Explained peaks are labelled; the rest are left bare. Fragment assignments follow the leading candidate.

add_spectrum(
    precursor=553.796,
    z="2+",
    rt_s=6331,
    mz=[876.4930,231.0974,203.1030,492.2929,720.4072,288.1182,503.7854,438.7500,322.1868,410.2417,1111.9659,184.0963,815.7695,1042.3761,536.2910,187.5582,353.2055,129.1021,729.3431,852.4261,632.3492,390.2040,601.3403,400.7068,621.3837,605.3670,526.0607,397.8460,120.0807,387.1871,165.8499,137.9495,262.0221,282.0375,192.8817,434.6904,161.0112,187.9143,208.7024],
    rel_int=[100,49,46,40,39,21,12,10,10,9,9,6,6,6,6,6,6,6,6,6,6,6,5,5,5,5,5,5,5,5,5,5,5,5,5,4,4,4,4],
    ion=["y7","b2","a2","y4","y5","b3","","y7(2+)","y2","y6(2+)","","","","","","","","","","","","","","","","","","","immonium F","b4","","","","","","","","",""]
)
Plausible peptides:
- TEGVK[+100.0160]GLFR [very strong]
Modifications: succinylation on K5 | Molecular formula: C49H79N13O16 | Calculated monoisotopic mass: 1105.5768 Da | Species: Saccharomyces cerevisiae | Precursor neutral mass: 1105.577 Da | Residues the ladder does not order: T1-E2, G6-L7, F8-R9

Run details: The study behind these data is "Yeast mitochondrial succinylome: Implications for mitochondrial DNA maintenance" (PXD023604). Derived from Saccharomyces cerevisiae. Sample conditions: material: mitochondria (mitoplasts); genotype: wild type; extract: anti-succinyllysine enrichment. Digestion protease: trypsin. The fragmentation method was HCD, and the measurements were made on LTQ Orbitrap Elite.